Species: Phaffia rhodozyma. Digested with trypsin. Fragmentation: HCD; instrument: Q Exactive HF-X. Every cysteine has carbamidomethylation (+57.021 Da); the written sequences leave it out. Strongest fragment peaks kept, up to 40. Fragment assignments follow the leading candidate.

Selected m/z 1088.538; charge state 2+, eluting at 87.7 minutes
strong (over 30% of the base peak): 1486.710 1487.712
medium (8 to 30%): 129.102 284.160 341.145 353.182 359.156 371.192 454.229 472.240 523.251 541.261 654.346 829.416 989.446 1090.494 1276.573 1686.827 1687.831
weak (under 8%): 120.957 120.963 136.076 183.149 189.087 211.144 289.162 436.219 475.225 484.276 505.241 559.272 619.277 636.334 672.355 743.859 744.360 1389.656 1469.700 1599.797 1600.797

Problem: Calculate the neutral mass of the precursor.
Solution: The neutral mass is 2175.061 Da, from (m/z − 1.00728) × 2.

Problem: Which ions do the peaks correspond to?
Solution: y3 = 289.162, y5 = 475.225, y7 = 619.277, y9 = 829.416, y10 = 989.446, y11 = 1090.494, y12 = 1276.573, y13 = 1389.656, y14 = 1486.710, y14^2+ = 743.859, y15 = 1599.797, y16 = 1686.827, b2 = 189.087, b4-18 = 359.156, b5-18 = 472.240, b6-18 = 559.272, b7-18 = 672.355, internal-LP-28 = 183.149, internal-LP = 211.144, internal-PLGSGE = 541.261, y14^2+ isotope = 744.360, y14 isotope = 1487.712, y15 isotope = 1600.797, y16 isotope = 1687.831

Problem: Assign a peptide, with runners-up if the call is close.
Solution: TSTSISLPLWTCPLGSGEGGR (almost certain)

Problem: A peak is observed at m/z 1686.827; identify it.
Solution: The ion y16 accounts for m/z 1686.827: the last 16 residues (SLPLWTCPLGSGEGGR), charge 1+.

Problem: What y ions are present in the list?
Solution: y3, y5, y7, y9, y10, y11, y12, y13, y14, y15 and y16.

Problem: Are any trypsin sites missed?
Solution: Missed cleavages: none.

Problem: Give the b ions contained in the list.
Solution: b2.